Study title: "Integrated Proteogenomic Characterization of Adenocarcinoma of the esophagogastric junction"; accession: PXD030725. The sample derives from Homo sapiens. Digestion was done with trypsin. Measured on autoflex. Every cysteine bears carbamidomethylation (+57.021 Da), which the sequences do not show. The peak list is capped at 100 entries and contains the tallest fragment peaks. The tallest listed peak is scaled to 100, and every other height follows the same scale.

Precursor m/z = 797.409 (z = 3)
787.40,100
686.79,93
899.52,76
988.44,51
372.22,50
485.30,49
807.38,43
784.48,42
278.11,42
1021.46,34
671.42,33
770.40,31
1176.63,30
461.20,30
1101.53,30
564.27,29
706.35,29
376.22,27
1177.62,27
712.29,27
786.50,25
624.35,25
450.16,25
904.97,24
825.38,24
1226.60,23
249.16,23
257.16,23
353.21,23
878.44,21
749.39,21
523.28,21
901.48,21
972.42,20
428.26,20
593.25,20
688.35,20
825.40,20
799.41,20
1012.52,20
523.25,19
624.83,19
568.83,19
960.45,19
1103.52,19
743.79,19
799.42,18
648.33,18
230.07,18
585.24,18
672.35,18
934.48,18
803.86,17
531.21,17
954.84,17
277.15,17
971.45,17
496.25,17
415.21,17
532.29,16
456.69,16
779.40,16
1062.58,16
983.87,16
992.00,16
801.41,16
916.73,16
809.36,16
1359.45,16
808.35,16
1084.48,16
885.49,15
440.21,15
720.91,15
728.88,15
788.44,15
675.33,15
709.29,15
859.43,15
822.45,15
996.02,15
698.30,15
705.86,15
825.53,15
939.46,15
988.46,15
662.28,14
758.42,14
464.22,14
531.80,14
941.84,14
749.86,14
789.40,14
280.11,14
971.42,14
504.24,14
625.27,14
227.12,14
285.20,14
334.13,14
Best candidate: LYVYNDGYLLNYDLSVLQKP - firm, 99%
PTMs: none
Molecular formula: C113H168N24O33
Monoisotopic mass: 2389.2206 Da
Matched intensity: 29%
Species: Homo sapiens
Stretches of unproven order: L1-Y2, Y4-G7, S15-V16, Q18-P20
Peak identities:
249.16 → a2
277.15 → b2
372.22 → y3
376.22 → b3
450.16 → int YNDG
485.30 → y4
523.28 → y9-NH3 2+
531.80 → y9 2+
671.42 → y6
672.35 → y17 3+
784.48 → y7
807.38 → b7-H2O
808.35 → b7-NH3
825.38 → b7
899.52 → y8
960.45 → a8
971.42 → b8-NH3
988.44 → b8
1062.58 → y9
1084.48 → b9-NH3
1101.53 → b9
1176.63 → y10